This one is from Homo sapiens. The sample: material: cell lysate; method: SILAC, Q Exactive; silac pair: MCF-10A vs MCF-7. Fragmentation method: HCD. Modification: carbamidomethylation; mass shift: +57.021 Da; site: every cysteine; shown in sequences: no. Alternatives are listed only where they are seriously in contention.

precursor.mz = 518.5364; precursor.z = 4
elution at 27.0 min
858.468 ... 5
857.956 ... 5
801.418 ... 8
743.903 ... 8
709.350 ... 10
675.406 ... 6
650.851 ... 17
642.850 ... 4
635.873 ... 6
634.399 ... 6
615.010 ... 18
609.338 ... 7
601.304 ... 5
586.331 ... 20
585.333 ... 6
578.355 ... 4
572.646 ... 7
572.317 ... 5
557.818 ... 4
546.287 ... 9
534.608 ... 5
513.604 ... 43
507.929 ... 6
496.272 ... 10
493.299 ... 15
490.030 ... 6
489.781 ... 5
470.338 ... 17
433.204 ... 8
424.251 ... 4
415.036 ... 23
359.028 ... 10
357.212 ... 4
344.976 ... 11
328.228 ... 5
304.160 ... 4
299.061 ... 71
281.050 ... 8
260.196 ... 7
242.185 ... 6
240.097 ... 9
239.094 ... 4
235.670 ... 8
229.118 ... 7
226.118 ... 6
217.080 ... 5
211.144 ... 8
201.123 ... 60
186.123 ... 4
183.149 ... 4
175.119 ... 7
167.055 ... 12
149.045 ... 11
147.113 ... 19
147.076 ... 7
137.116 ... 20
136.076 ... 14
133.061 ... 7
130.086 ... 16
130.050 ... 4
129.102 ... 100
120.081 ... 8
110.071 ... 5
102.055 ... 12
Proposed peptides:
1) DIKLDSEDKDKEGKPLLK, 0.99
Chemical formula: C90H155N23O32
Monoisotopic mass: 2070.1208 Da
Mass error: -2.1 ppm
Matched intensity: 45%
Backbone bonds with an ion: 10 of 17
Measured neutral mass: 2070.116 Da
Residues the ladder does not order: L4-D5, S6-E7, K9-E12, G13-K14, P15-L16
Peak annotations: Imm-E 102.06 | y1-18 129.10 | y1-17 130.09 | y1 147.11 | a2 201.12 | b2 229.12 | y4(2+) 235.67 | y2-18 242.19 | y2 260.20 | y6(2+) 328.23 | b3 357.21 | y11(3+) 424.25 | y4 470.34 | y17(4+) 489.78 | y17(4+)+i 490.03 | y13(3+) 496.27 | b14(3+) 534.61 | y15(3+) 572.32 | y10(2+) 578.36 | b5 585.33 | y16(3+) 615.01 | y11(2+) 635.87 | y13(2+) 743.90 | b14(2+) 801.42 | y15(2+) 857.96